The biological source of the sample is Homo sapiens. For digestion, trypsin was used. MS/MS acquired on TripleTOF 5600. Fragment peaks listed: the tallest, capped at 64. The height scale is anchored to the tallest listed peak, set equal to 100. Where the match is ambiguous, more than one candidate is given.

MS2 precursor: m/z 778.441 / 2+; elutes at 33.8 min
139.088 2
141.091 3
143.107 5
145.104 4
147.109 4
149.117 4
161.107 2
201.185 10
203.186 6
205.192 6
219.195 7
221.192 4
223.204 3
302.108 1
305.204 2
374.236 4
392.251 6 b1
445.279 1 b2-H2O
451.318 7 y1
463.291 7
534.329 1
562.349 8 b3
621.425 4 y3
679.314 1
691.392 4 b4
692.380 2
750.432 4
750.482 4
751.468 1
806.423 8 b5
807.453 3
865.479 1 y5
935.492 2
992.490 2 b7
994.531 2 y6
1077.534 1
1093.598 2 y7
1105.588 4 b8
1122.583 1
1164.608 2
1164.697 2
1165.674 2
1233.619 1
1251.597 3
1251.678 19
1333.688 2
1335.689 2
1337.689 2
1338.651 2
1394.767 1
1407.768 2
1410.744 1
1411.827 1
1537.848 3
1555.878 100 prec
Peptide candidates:
  [+304.2054]-SAVEDEGLK[+304.2054], probability 0.99
PTMs: an iTRAQ 8-plex tag on the N-terminus and an iTRAQ 8-plex tag on K9
Formula: C53[13C]14H114N16[15N]2O23
Calculated mass: 1554.8715 Da
Explained intensity: 52%
Backbone bonds with an ion: 8 of 8
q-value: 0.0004
Observed mass: 1554.867 Da
Residues the ladder does not order: none